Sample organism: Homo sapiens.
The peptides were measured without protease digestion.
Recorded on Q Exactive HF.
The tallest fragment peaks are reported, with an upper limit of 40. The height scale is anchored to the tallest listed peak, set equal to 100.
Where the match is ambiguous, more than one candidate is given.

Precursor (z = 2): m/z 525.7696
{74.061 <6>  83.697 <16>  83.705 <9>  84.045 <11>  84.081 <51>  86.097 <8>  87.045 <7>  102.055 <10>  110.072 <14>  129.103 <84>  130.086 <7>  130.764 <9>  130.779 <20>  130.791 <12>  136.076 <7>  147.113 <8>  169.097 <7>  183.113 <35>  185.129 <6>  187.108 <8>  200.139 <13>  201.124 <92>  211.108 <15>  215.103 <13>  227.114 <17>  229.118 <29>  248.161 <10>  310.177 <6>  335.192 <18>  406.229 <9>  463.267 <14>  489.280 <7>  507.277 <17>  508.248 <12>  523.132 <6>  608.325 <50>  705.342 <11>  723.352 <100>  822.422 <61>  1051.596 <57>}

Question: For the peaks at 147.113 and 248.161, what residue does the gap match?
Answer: Taking the difference yields 101.048, in agreement with threonine (T), residue mass 101.048.

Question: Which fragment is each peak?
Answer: 147.113 -> y1 | 248.161 -> y2 | 335.192 -> y3 | 406.229 -> y4 | 507.277 -> y5 | 608.325 -> y6 | 723.352 -> y7 | 822.422 -> y8 | 229.118 -> b2 | 129.103 -> y1-H2O | 130.086 -> y1-NH3 | 705.342 -> y7-H2O | 211.108 -> b2-H2O | 310.177 -> b3-H2O | 102.055 -> a1 | 201.124 -> a2 | 187.108 -> int VD-CO | 215.103 -> int VD | 74.061 -> imm T | 84.045 -> imm E-H2O | 84.081 -> imm K-NH3

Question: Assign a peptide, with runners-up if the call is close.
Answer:
- EVVDTTASTK [near certain]